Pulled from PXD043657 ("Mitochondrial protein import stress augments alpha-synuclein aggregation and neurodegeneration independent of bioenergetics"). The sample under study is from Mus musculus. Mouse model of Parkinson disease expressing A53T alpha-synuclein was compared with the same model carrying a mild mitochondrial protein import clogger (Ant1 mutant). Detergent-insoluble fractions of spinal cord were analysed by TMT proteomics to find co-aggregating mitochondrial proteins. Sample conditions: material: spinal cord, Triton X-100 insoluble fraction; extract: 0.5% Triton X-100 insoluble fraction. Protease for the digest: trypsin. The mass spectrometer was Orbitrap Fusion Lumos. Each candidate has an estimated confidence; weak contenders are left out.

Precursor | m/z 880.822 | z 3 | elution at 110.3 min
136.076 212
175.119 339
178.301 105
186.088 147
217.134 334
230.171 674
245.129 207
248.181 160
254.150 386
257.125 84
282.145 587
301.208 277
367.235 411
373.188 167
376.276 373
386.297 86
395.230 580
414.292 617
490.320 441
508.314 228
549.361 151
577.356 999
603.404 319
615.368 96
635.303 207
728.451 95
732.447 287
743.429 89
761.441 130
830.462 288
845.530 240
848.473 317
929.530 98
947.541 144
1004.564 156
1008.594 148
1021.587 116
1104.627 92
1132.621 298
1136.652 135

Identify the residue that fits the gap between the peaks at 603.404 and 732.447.
Subtraction gives 129.043, which matches the residue mass of glutamate (E) (129.043).

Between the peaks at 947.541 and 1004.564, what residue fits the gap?
The distance between the peaks is 57.023, which fits the residue mass of glycine (G), 57.021.

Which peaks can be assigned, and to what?
y1 at 376.276, y2 at 490.320, y3 at 603.404, y4 at 732.447, y5 at 845.530, y6 at 1008.594, y8 at 1136.652, b1 at 301.208, b2 at 414.292, b3 at 577.356, b5 at 761.441, b6 at 848.473, b7 at 947.541, b8 at 1004.564, b9 at 1132.621, b5-H2O at 743.429, b6-H2O at 830.462, b7-H2O at 929.530, a2 at 386.297, a3 at 549.361, a9 at 1104.627, internal GQ at 186.088, internal PF-CO at 217.134, internal PF at 245.129, internal QGA at 257.125, internal QPF at 373.188, Y immonium at 136.076, tag ion at 230.171

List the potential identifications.
[+229.1629]-ALYPSSVGQPFQGAYLEINK[+229.1629] (99%)

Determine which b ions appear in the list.
b1, b2, b3, b5, b6, b7, b8 and b9.

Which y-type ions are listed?
y1, y2, y3, y4, y5, y6 and y8.

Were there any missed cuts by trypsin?
No, none.

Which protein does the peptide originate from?
Unconventional myosin-Ib (Myo1b, P46735), residues 924 to 943.